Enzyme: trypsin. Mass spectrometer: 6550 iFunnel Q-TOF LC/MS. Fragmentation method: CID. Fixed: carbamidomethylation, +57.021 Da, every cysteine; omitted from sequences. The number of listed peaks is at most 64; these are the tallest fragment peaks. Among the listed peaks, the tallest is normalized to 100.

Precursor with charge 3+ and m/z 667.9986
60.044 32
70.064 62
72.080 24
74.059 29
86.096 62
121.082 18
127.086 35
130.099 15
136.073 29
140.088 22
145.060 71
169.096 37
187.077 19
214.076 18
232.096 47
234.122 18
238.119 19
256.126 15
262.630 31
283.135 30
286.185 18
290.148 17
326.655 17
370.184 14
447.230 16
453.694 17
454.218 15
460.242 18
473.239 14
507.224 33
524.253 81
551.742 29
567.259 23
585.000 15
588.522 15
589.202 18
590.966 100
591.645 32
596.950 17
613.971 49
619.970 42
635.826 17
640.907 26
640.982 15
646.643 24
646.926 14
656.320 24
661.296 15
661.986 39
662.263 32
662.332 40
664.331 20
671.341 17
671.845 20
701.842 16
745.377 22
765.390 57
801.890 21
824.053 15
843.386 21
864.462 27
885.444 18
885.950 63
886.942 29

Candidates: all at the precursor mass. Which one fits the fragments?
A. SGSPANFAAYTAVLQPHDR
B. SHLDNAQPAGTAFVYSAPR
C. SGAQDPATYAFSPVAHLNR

Select A (SGSPANFAAYTAVLQPHDR). For the b and y ions, the match counts are 12 for A, 1 for B and 1 for C.

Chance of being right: 0.99
Assignments: a1 60.04, imm. P 70.06, imm. V 72.08, imm. T 74.06, imm. L/I 86.10, imm. Y 136.07, b2 145.06, int(PA) 169.10, b3-H2O 214.08, b3 232.10, int(SPA-H2O) 238.12, int(SPA) 256.13, y4++ 262.63, y2 290.15, y5++ 326.66, y4-NH3 507.22, y4 524.25, y16+++ 590.97, y11++ 635.83, b7 661.30, p-H2O+++ 661.99, p-NH3+++ 662.33, y12++ 671.34, y12++ M+1 671.85, y6 765.39, y14++ 801.89, y7 864.46, y16++ 885.95